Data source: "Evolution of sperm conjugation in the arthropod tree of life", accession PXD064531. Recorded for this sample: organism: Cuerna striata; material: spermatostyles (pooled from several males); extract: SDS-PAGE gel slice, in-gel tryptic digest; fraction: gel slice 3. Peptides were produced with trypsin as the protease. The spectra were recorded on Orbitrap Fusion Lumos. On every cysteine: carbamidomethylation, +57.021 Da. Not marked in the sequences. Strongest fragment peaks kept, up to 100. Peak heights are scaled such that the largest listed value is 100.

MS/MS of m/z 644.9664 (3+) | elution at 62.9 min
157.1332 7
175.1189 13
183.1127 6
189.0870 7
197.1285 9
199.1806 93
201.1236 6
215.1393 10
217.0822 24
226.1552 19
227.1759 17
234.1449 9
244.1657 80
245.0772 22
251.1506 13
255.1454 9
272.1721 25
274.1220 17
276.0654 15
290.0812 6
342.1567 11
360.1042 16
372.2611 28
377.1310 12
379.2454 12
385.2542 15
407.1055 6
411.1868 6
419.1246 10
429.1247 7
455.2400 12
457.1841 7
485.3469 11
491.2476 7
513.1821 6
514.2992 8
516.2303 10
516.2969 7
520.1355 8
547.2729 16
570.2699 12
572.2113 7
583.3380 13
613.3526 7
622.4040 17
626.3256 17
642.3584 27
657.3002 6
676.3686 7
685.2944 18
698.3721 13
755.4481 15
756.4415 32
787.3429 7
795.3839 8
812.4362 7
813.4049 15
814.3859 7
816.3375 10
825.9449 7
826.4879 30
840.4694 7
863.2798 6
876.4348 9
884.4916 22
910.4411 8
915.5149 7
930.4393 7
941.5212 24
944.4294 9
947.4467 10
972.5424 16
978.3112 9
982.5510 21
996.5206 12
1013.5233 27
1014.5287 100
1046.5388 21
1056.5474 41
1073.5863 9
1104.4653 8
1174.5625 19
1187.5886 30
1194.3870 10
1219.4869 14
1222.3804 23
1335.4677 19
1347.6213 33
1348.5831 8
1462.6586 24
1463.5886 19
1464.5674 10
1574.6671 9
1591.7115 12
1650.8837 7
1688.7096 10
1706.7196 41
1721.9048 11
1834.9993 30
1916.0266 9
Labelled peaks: 244.1657 y2, 372.2611 y3, 485.3469 y4, 622.4040 y5, 826.4879 y7, 941.5212 y8, 1056.5474 y9, 1187.5886 y10, 1347.6213 y11, 1462.6586 y12, 1706.7196 y14, 227.1759 b2, 226.1552 y2-H2O, 1574.6671 y13-NH3, 787.3429 y13-H2O++, 1688.7096 y14-H2O, 199.1806 a2, 342.1567 internal-GFH, 360.1042 internal-DED, 379.2454 internal-HLK, 407.1055 internal-DCM, 419.1246 internal-MDDG, 455.2400 internal-GFHL, 457.1841 internal-DGFH, 520.1355 internal-DEDC
ID: IIDEDCMDDGFHLKPK (99%)
Modified residues: only the fixed ones
Calculated mass: 1931.8757 Da
Mass error: +0.8 ppm
Bonds covered: 11 of 15
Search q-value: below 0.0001
Order taken from the database: D3-E4, G10-F11, P15-K16